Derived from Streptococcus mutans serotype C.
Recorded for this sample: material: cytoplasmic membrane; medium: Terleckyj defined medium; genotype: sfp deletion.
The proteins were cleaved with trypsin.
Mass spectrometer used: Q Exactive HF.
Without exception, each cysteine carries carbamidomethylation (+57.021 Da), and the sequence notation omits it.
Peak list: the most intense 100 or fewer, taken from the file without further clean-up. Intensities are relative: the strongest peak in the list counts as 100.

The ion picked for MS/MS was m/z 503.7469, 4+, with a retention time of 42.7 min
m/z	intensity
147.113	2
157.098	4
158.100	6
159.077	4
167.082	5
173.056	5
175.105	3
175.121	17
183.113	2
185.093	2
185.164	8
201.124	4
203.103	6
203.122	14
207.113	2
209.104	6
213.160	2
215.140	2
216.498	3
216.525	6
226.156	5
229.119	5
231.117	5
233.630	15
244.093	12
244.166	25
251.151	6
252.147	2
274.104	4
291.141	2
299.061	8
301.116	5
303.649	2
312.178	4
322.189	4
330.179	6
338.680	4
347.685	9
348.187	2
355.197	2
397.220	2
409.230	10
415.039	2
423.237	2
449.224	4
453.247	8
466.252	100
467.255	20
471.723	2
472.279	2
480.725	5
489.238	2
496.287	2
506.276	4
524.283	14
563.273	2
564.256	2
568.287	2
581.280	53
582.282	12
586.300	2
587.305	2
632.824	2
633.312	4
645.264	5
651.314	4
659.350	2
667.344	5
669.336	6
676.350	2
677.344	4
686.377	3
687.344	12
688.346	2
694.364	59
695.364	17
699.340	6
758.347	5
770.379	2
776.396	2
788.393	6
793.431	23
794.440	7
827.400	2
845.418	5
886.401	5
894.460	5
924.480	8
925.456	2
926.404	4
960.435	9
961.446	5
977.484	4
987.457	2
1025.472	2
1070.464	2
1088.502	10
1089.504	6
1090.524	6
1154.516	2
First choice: TTIHAYTGDQMVLDGPHR
P(correct): 99%
Next best: none
PTMs: none
Theoretical neutral mass: 2010.9582 Da
Precursor error: +0.2 ppm
Share of listed intensity explained: 77%
Cleavages seen: 15 of 17
Source protein: Glyceraldehyde-3-phosphate dehydrogenase (gapC, Q8DVV3)
Organism: Streptococcus mutans
Measured neutral mass: 2010.958 Da
Peptide ends: one end was not made by the enzyme
Order not fixed by the main ion series: I3-H4
Assigned peaks: 159.077 (int TG) | 173.056 (int GD) | 175.105 (a2) | 175.121 (y1) | 185.093 (b2-H2O) | 185.164 (int VL-CO) | 201.124 (int LD-CO) | 203.103 (b2) | 203.122 (int MV-CO) | 209.104 (int HA) | 213.160 (int VL) | 215.140 (int TI) | 229.119 (int LD) | 231.117 (int MV) | 233.630 (y4^2+) | 244.093 (int DQ) | 251.151 (int IH) | 274.104 (int TGD) | 291.141 (y5^2+) | 301.116 (int GDQ) | 312.178 (y2) | 322.189 (int IHA) | 338.680 (y6-H2O^2+) | 347.685 (y6^2+) | 348.187 (y6^2+ M+1) | 397.220 (y7^2+) | 409.230 (y3) | 423.237 (int TIHA) | 449.224 (y4-NH3) | 453.247 (b4) | 466.252 (y4) | 467.255 (y4 M+1) | 471.723 (b9-H2O^2+) | 480.725 (b9^2+) | 496.287 (a5) | 506.276 (b5-H2O) | 524.283 (b5) | 563.273 (y5-H2O) | 564.256 (y5-NH3) | 581.280 (y5) | 582.282 (y5 M+1) | 659.350 (a6) | 669.336 (b6-H2O) | 676.350 (y6-H2O) | 687.344 (b6) | 688.346 (b6 M+1) | 694.364 (y6) | 695.364 (y6 M+1) | 770.379 (b7-H2O) | 788.393 (b7) | 793.431 (y7) | 794.440 (y7 M+1) | 827.400 (b8-H2O) | 845.418 (b8) | 924.480 (y8) | 960.435 (b9) | 961.446 (b9 M+1) | 1088.502 (b10) | 1089.504 (b10 M+1)